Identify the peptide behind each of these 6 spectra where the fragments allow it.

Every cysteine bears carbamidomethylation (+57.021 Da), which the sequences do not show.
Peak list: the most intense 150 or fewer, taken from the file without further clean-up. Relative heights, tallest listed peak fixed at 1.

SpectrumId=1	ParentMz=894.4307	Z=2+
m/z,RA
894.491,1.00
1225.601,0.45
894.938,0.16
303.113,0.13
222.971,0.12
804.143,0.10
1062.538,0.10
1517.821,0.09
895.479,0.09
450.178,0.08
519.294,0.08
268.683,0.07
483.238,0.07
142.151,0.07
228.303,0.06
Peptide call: MGNFLYSATHFSKER (90%)
Peak labels: b3 = 303.113 | b4 = 450.178 | y4 = 519.294 | y9 = 1062.538 | y10 = 1225.601

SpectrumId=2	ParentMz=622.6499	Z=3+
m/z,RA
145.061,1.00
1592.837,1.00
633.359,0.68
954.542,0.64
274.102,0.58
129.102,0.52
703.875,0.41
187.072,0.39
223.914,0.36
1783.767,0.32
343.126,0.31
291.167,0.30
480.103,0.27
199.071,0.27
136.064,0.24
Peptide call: SGESVDSHIAHIAVATGSK (90%)
Peak labels: y1-H2O = 129.102 | b2 = 145.061 | int. GE = 187.072 | b3 = 274.102 | y3 = 291.167 | b4-H2O = 343.126 | y7 = 633.359 | y14^2 = 703.875 | y10 = 954.542 | y16 = 1592.837

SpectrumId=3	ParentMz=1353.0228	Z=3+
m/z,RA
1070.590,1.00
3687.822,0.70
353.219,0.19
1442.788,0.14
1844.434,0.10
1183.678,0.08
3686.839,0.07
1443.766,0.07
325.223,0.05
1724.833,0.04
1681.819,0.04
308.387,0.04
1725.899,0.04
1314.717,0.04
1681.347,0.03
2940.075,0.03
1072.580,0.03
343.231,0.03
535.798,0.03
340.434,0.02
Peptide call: ALSVPAASFEGEQSEGHYGNIIMLLGAMIPGKEAGALATR (60%)
Peak labels: b4-H2O = 353.219 | y11^2 = 535.798 | y11 = 1070.590 | y12 = 1183.678 | y13 = 1314.717 | y15 = 1442.788 | y36 = 3686.839

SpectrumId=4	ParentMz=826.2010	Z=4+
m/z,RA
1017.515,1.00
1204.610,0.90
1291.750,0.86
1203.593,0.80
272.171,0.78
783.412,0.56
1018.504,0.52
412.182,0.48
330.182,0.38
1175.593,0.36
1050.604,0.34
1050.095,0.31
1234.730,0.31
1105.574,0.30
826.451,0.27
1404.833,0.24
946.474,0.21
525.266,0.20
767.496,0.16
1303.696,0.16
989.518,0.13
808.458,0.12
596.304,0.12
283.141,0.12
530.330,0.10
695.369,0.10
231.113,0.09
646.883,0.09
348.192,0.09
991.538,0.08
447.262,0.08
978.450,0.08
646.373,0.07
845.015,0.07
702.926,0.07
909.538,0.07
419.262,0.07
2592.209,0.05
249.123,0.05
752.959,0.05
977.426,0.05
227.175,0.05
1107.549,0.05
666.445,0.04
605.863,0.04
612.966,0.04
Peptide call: NLRADVNYAWPNAEIAVLGPEAAVTIIHRK (90%)
Peak labels: int. II = 227.175 | int. PNA = 283.141 | int. PNAE = 412.182 | int. PNAEI = 525.266 | int. PNAEIA = 596.304 | y12^2 = 646.373 | y5 = 666.445 | y13^2 = 702.926 | y6 = 767.496 | b7 = 783.412 | b8 = 946.474 | a9 = 989.518 | b9 = 1017.515 | y20^2 = 1050.095 | y20^2 isotope = 1050.604 | a10 = 1175.593 | b10 = 1203.593 | y11 = 1234.730 | y12 = 1291.750 | y13 = 1404.833

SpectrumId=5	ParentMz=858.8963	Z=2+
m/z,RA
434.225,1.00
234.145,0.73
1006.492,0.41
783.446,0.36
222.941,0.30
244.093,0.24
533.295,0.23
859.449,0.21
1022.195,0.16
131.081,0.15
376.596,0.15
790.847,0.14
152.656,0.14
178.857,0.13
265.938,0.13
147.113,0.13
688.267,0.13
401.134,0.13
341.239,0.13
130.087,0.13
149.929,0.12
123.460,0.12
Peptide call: SAQDDCGSLHLVAESK (90%)
Peak labels: y1-NH3 = 130.087 | a2 = 131.081 | y1 = 147.113 | y2 = 234.145 | int. QD = 244.093 | y4 = 434.225 | y5 = 533.295 | y7 = 783.446

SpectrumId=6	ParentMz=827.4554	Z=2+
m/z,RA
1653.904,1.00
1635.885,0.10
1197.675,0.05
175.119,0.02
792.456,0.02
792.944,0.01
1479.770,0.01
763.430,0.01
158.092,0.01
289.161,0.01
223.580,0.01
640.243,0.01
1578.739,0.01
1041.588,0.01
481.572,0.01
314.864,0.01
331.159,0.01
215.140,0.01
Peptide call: EIVDRLNNANLLGGR (60%)
Peak labels: y1-NH3 = 158.092 | y1 = 175.119 | a2 = 215.140 | y3 = 289.161 | y10 = 1041.588 | y11 = 1197.675 | b14 = 1479.770 | parent = 1653.904

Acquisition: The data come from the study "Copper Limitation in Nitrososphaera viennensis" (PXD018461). The sample was taken from Nitrososphaera viennensis EN76. Proteins were proteolysed with trypsin. Mass spectrometer used: Q Exactive Plus. Multiply charged fragments may be listed at their singly charged m/z, since the data were charge-deconvoluted.